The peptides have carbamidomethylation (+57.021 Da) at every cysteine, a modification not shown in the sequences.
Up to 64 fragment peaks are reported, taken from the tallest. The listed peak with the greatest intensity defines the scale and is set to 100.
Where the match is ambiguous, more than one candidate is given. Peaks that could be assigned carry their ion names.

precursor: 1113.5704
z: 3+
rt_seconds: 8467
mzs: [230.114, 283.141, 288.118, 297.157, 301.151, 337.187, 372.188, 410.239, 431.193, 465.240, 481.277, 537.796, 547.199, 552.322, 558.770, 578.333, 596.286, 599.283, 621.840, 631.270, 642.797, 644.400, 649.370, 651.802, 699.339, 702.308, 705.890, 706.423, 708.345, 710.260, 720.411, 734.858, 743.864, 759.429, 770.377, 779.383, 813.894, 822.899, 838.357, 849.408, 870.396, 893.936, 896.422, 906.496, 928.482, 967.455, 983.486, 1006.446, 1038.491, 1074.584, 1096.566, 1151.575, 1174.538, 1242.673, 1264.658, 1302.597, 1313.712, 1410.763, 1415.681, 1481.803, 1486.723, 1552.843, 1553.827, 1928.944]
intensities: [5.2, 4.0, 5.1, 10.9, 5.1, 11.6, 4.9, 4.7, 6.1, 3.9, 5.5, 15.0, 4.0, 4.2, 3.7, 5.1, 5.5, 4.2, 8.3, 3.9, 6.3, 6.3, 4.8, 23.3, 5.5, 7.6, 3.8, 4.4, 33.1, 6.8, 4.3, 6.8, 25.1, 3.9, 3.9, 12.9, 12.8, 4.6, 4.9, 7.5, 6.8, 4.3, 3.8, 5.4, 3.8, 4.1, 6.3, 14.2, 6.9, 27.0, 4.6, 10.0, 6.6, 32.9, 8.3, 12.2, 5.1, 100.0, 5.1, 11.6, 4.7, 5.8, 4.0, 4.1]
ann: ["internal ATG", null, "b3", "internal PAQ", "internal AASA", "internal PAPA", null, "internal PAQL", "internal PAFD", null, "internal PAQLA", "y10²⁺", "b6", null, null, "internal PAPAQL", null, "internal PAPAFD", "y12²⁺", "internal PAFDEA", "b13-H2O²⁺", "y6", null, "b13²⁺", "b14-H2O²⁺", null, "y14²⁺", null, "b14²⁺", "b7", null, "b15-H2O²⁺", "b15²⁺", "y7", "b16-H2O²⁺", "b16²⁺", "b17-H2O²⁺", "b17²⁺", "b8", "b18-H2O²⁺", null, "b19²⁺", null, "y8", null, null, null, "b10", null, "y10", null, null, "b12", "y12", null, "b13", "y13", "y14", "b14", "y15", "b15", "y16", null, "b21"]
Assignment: DATGSDYKPAPAQLAASAAAAPAPAPAFDEAALLK, high, 99%
Chemical formula: C149H232N38O49
Theoretical neutral mass: 3337.6830 Da
Error: +1.9 ppm
Matched intensity: 83%
Cleavages seen: 20 of 34
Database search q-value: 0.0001
Protein: glutamate--tRNA ligase (ears-1, Q23315)
Precursor neutral mass: 3337.689 Da

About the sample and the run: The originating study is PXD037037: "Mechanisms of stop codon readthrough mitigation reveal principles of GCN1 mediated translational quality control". The study's record names Caenorhabditis elegans and Homo sapiens. The enzyme used for digestion was trypsin. The fragmentation method was HCD, and the measurements were made on Q Exactive HF.